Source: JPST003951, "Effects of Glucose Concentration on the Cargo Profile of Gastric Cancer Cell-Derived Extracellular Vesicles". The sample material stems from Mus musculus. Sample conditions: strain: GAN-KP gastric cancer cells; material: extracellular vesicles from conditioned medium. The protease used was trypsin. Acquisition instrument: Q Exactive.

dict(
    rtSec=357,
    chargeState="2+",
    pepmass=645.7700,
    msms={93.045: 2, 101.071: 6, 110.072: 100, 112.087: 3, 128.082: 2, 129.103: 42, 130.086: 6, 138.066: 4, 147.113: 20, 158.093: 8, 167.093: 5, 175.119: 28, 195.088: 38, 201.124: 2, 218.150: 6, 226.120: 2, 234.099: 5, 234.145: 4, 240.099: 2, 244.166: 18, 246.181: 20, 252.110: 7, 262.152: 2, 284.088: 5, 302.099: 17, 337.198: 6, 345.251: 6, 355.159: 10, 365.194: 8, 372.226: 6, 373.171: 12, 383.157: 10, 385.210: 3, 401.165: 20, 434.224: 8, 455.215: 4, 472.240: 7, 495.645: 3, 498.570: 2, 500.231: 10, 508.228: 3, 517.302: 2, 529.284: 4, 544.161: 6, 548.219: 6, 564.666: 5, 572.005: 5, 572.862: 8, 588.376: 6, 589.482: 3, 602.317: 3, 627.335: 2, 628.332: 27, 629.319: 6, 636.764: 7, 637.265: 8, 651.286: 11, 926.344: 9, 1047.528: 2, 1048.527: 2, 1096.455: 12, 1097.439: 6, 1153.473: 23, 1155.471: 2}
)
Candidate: HGGIC(cam)DC(cam)QTSR (high)
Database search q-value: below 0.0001
Order not shown by the fragments: C5-D6, C7-T9
Assigned peaks: immonium Q = 101.071, immonium H = 110.072, immonium R-NH3 = 112.087, y1-NH3 = 158.093, a2 = 167.093, y1 = 175.119, b2 = 195.088, b3-H2O = 234.099, b3 = 252.110, y2 = 262.152, a4 = 337.198, b4 = 365.194, p-H2O++ = 636.764, p-H2O++ iso1 = 637.265, y5 = 651.286, y7 = 926.344, y9 = 1096.455, y10 = 1153.473